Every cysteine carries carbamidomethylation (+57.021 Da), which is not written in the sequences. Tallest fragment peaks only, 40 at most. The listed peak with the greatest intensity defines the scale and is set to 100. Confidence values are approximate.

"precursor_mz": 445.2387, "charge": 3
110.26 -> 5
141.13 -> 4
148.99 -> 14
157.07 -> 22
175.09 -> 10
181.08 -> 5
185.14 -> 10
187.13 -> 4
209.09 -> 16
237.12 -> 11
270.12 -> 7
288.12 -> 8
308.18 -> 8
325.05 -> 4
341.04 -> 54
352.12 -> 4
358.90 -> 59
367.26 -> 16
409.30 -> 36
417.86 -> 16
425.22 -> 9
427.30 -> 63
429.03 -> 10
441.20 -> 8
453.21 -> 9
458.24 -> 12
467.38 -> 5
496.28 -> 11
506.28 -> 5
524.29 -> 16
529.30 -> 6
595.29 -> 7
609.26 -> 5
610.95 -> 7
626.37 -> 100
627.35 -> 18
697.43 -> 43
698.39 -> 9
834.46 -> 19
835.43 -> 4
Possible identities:
#1 IATDVHAPAPWR, firm
Mods: none
Bond coverage: 10 of 11
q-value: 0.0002
Precursor neutral mass: 1332.694 Da
Peaks accounted for:
110.26  imm. H
157.07  y1-H2O or a2
175.09  y1
181.08  y2²⁺
185.14  b2
417.86  y7²⁺
441.20  y3-NH3
458.24  y3
467.38  y8²⁺
529.30  y4
610.95  y11²⁺
626.37  y5
627.35  y5+i
697.43  y6
698.39  y6+i
834.46  y7
835.43  y7+i

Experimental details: Species listed for the study: Rhizobium sp. Leaf68 and Sphingomonas sp. Leaf257. Digestion enzyme: trypsin. The peptide ions were fragmented by HCD; the mass spectrometer was Orbitrap Fusion. Fragment masses are of low resolution, good to about 0.5 m/z.